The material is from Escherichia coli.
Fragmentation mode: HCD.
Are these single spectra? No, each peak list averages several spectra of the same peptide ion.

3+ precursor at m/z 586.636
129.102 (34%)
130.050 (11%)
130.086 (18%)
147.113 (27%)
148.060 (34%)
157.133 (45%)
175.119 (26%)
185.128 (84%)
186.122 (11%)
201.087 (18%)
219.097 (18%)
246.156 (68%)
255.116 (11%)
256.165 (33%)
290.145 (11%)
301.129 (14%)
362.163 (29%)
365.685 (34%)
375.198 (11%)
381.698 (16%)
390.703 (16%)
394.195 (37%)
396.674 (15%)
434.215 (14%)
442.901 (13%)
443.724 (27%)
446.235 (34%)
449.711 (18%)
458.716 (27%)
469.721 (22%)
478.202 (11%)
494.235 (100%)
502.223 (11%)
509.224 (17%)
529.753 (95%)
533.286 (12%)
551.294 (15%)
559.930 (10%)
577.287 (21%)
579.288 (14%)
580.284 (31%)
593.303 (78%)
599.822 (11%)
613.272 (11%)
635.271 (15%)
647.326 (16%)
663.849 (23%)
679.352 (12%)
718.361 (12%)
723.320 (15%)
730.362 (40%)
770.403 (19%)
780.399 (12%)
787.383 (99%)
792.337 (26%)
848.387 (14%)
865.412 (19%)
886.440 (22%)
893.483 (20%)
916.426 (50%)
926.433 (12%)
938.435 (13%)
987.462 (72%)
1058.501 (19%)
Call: GKEQHVTIPAHQVNAE (confident, 99%)
Modifications: none
Matched intensity: 16%
From protein: Glutamine synthetase (glnA, P0A9C5)
Protein positions: 27-42
Species: Escherichia coli
Order not shown by the fragments: G1-K2, E3-H5, P9-H11, V13-N14
What each peak is:
- y1, 148.060
- y2, 219.097
- y8, 865.412
- b2, 186.122
- b5, 580.284
- b6, 679.352
- b7, 780.399
- b7++, 390.703
- b8, 893.483
- b11++, 599.822
- b12++, 663.849
- b14++, 770.403
- y1-H2O, 130.050
- y2-H2O, 201.087
- y8-NH3, 848.387
- b7-H2O++, 381.698